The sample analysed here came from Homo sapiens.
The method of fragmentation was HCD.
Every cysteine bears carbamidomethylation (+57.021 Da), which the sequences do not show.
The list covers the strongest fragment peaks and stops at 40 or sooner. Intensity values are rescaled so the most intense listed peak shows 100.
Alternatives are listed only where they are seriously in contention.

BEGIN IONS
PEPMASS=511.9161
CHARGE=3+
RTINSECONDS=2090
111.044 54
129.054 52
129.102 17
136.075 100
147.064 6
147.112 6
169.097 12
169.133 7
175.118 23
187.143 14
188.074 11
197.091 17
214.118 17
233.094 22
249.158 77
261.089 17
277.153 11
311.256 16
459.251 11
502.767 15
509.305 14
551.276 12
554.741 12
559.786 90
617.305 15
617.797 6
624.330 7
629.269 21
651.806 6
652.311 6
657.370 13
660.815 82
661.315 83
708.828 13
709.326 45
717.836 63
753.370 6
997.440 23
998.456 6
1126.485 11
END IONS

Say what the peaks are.
y9(2+): 559.786
y11(2+) 13C: 661.315
y11(2+): 660.815
y12(2+): 717.836
y12-NH3(2+): 709.326
y1: 175.118
b2: 214.118
b2-NH3: 197.091
y10(2+): 617.305
y8(2+): 502.767
y5-NH3: 657.370
y12-H2O(2+): 708.828
y9-NH3(2+): 551.276
y7(2+): 459.251
y11-H2O(2+) 13C: 652.311
y11-H2O(2+): 651.806

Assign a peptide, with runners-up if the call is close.
1) VNSDNSGWTEIRR (confidence 99%)